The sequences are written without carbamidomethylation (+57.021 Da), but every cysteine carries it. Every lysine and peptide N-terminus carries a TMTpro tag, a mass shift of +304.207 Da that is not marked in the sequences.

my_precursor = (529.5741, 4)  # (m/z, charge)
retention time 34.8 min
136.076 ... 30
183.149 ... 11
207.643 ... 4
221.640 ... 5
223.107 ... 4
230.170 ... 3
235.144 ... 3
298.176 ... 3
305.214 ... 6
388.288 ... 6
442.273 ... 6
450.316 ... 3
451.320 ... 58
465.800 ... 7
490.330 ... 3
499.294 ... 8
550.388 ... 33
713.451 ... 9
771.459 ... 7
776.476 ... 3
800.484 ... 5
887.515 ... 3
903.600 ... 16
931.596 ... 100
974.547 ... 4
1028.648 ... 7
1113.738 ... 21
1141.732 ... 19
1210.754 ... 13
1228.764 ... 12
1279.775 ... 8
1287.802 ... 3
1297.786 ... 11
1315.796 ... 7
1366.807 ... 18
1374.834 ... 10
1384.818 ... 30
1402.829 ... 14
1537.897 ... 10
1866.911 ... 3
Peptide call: HGKPISSSYVK (0.99)
PTMs: only the fixed ones; Formula: C78[13C]21H162N18[15N]6O25; Precursor error: +0.2 ppm; Explained intensity: 83%; Bond coverage: 10 of 10; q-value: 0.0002; Species: Rattus norvegicus; Measured neutral mass: 2114.267 Da
Fragment ions:
mz,ion
931.596,b3
451.320,y1
550.388,y2
136.076,imm. Y
1384.818,b8-H2O
1113.738,a5
1141.732,b5
903.600,a3
1402.829,b8
1210.754,b6-H2O
1228.764,b6
1297.786,b7-H2O
1374.834,a8
713.451,y3
499.294,b2
1315.796,b7
1028.648,b4
305.214,whole tag
442.273,b1
221.640,b1++
800.484,y4
974.547,y6
490.330,int(GK)
1287.802,a7
887.515,y5
298.176,int(PIS)

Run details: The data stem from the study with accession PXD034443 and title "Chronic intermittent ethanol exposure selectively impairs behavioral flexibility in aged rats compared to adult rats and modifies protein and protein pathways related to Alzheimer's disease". Sampled organism(s): Rattus norvegicus. Sample conditions: material: hippocampus; time: young adult (8 weeks old at start); tmt mix: ethanol gavage and water gavage rats; fraction: 17. The digesting enzyme was trypsin. The experiment used Q Exactive HF as its mass spectrometer.